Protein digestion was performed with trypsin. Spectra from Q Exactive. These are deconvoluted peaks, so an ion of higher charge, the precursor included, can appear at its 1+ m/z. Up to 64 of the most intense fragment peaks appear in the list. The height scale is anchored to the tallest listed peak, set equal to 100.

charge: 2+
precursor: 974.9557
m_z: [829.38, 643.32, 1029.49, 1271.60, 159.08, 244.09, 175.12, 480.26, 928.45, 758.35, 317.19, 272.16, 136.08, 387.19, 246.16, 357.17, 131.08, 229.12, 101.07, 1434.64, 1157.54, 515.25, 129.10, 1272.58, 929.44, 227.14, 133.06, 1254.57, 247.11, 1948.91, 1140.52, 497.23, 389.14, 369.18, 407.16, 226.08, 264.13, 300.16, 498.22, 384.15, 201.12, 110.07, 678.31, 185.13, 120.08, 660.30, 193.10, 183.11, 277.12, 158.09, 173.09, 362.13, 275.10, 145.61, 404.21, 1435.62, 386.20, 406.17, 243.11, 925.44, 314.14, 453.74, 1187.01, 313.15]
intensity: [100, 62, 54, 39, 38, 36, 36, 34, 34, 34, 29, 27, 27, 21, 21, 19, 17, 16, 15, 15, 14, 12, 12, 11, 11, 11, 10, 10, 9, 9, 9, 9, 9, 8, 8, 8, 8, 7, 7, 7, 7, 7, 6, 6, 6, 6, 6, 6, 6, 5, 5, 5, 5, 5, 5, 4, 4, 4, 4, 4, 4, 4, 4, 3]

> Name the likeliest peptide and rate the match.
1. SALDQYNQTVADYYAAR	confident, 99%

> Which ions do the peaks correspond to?
m/z 175.12: y1+
m/z 246.16: y2+
m/z 317.19: y3+
m/z 480.26: y4+
m/z 643.32: y5+
m/z 758.35: y6+
m/z 829.38: y7+
m/z 928.45: y8+
m/z 1029.49: y9+
m/z 1157.54: y10+
m/z 1271.60: y11+
m/z 1434.64: y12+
m/z 159.08: b2+
m/z 272.16: b3+
m/z 387.19: b4+
m/z 515.25: b5+
m/z 678.31: b6+
m/z 158.09: y1-NH3+
m/z 300.16: y3-NH3+
m/z 1140.52: y10-NH3+
m/z 1254.57: y11-NH3+
m/z 369.18: b4-H2O+
m/z 497.23: b5-H2O+
m/z 498.22: b5-NH3+
m/z 660.30: b6-H2O+
m/z 131.08: a2+
m/z 1948.91: parent+
m/z 183.11: int(TV-H2O)
m/z 185.13: int(AL)
m/z 201.12: int(TV)
m/z 229.12: int(LD)
m/z 243.11: int(NQ)
m/z 244.09: int(DQ)
m/z 357.17: int(LDQ)
m/z 406.17: int(QYN)
m/z 407.16: int(DQY)
m/z 101.07: imm. Q
m/z 136.08: imm. Y

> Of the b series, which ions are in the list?
b2, b3, b4, b5 and b6.